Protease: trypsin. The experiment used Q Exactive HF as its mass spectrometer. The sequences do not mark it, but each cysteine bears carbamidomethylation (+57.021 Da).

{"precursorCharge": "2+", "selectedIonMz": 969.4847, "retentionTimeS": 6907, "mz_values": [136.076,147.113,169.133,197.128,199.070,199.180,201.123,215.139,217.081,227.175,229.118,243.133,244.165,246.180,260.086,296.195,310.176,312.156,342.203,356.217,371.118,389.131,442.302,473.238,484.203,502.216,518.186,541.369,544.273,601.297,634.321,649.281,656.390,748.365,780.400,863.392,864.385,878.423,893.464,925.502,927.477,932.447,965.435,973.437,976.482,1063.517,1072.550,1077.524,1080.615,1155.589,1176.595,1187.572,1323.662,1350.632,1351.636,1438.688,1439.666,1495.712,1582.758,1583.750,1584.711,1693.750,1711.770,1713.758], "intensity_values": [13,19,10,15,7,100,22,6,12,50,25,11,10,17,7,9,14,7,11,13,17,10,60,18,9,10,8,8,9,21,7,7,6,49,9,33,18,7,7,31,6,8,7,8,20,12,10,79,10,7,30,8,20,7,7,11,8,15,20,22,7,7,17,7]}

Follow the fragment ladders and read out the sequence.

Given a precursor m/z of 969.4847 and a charge of 2+, the neutral mass equals 1936.955 Da.

Here is the y series, read from the C-terminus and starting from water plus a proton (19.018):
y1 147.113: +128.095 = K
y2 310.176: +163.063 = Y
y3 473.238: +163.062 = Y
y4 544.273: +71.035 = A
y5 601.297: +57.024 = G
y6 748.365: +147.068 = F
y7 863.392: +115.027 = D
y8 976.482: +113.090 = L/I
y9 1077.524: +101.042 = T
y10 1176.595: +99.071 = V
y11 1323.662: +147.067 = F
y12 1438.688: +115.026 = D
y13 1495.712: +57.024 = G
y15 1711.770: +216.058 = a mass that would fit D + T, or E + S
Final y -> MH+: 226.19 = unidentified residues

b ions, from the N-terminus, starting at a proton (1.007):
b2 227.175: +226.168 = a gap consistent with L/I + L/I
b3 356.217: +129.042 = E

Between the cleavages of b 356.217 and y 1495.712, by the precursor mass: 87.04 = S

These singly charged ions give only part of the sequence: [226.168]ESGDFVTLDFGAYYK. Leu and Ile weigh the same, so both are written L.

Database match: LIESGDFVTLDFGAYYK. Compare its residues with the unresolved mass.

- LI: calculated 226.168, observed 226.168
Calculated mass 1936.946 Da; observed 1936.955 Da.

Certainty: 0.99
Peak identities:
imm. Y: 136.076
y1: 147.113
TL-H2O internal: 197.128
ES-H2O internal: 199.070
a2: 199.180
VT internal: 201.123
TL internal: 215.139
ES internal: 217.081
b2: 227.175
LD internal: 229.118
IE internal: 243.133
SGD internal: 260.086
y2: 310.176
b3: 356.217
ESGD internal: 389.131
y3: 473.238
y4: 544.273
y5: 601.297
y6: 748.365
y7: 863.392
y8: 976.482
y9: 1077.524
y10: 1176.595
y11: 1323.662
y12: 1438.688
y13: 1495.712
y15: 1711.770